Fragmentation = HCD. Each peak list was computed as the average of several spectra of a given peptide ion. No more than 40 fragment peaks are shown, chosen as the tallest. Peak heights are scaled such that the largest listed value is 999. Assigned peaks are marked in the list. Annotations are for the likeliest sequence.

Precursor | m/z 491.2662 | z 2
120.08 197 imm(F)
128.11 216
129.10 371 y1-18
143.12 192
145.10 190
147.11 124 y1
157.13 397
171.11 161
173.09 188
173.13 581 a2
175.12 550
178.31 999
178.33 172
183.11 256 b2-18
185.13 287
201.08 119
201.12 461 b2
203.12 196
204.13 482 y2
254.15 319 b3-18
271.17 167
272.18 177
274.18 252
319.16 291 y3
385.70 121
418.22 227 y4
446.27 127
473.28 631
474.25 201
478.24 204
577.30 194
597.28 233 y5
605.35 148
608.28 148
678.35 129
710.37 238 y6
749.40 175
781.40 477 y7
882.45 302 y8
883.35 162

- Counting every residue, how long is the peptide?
  9 amino acid residues.

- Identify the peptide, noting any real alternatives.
  VTALF[Dioxidation]VDGK [almost certain]